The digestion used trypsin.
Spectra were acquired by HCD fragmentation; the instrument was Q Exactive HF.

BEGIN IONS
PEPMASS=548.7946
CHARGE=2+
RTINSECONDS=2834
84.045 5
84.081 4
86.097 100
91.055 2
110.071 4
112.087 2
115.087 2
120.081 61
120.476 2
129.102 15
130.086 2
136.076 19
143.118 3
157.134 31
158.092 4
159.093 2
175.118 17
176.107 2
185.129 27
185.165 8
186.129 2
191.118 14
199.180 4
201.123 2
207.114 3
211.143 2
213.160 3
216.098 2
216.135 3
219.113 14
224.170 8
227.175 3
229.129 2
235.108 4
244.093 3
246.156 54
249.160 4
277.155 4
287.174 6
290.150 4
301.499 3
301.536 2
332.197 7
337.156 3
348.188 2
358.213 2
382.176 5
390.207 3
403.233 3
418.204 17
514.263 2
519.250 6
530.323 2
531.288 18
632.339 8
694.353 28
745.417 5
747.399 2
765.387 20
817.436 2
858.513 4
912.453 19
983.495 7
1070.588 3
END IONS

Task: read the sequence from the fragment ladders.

The precursor ion (m/z 548.7946, charge 2+) has a neutral mass of 1095.575 Da.

y ladder (C-terminus first), start = water + proton (19.018):
y1 175.118: +156.100 = R
y2 246.156: +71.038 = A
y4 418.204: +172.048 = maybe D + G; order not shown
y5 531.288: +113.084 = L/I
y6 694.353: +163.065 = Y
y7 765.387: +71.034 = A
y8 912.453: +147.066 = F
y9 983.495: +71.042 = A
Step from the last y ion to MH+: 113.09 = L/I

b ions, from the N-terminus, starting at a proton (1.007):
b2 185.129: +184.122 = maybe A + L/I; order not shown
b3 332.197: +147.068 = F
b4 403.233: +71.036 = A

Sequence with mass gaps: LAFAYL[gap 172.048]AR. Read L as L or I.

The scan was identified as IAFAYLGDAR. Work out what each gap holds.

Gap 172.048 -> GD (172.048)
Its calculated mass is 1095.571 Da, and the precursor gives 1095.575.

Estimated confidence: very high, 99%
Assigned peaks:
m/z 175.118: y1
m/z 246.156: y2
m/z 418.204: y4
m/z 531.288: y5
m/z 694.353: y6
m/z 765.387: y7
m/z 912.453: y8
m/z 983.495: y9
m/z 185.129: b2
m/z 332.197: b3
m/z 403.233: b4
m/z 158.092: y1-NH3
m/z 229.129: y2-NH3
m/z 514.263: y5-NH3
m/z 157.134: a2
m/z 191.118: int(AF-CO)
m/z 207.114: int(AY-CO)
m/z 219.113: int(AF)
m/z 235.108: int(AY)
m/z 244.093: int(GDA)
m/z 249.160: int(YL-CO)
m/z 277.155: int(YL)
m/z 290.150: int(AFA)
m/z 382.176: int(FAY)
m/z 86.097: Imm-L/I
m/z 112.087: Imm-R-NH3
m/z 120.081: Imm-F
m/z 136.076: Imm-Y